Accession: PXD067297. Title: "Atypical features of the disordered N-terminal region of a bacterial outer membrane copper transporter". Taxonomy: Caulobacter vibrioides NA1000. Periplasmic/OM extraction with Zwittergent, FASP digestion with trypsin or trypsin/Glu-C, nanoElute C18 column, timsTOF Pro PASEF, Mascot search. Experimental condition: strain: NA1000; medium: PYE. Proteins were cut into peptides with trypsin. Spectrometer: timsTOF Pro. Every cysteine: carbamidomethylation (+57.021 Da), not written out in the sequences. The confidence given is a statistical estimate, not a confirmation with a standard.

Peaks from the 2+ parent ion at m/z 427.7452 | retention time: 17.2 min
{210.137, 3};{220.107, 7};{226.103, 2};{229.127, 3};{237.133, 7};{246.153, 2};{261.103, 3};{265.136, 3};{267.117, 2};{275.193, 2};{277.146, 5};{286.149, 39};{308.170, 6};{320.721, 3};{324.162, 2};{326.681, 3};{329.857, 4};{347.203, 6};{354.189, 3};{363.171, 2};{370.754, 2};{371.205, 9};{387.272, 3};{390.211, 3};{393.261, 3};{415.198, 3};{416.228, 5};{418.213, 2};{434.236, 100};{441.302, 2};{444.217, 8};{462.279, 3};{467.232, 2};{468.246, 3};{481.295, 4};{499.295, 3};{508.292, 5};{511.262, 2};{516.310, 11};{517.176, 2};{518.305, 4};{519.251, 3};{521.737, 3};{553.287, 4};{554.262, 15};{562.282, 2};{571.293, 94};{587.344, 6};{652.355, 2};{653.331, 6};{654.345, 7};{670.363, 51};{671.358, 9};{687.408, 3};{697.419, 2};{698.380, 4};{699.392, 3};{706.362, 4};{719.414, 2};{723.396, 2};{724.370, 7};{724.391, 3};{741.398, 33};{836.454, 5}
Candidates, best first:
- IAVHSTAR, 0.99
Theoretical neutral mass: 853.4770 Da
Bonds covered: 6 of 7
Source protein: Glutamate dehydrogenase/leucine dehydrogenase (CCNA_02164, A0A0H3CBC2)
Residues: 29-36
Species: Caulobacter vibrioides
Precursor neutral mass: 853.476 Da
Residues the ladder does not order: A7-R8
Ions assigned:
229.127,y2-NH3
237.133,internal VH
246.153,y2
277.146,y5-H2O++
286.149,y5++
308.170,internal AVH
326.681,y6-H2O++
347.203,y3
371.205,y7++
416.228,y4-H2O
434.236,y4
508.292,b5
553.287,y5-H2O
554.262,y5-NH3
571.293,y5
652.355,y6-H2O
653.331,y6-NH3
670.363,y6
723.396,y7-H2O
724.370,y7-NH3
741.398,y7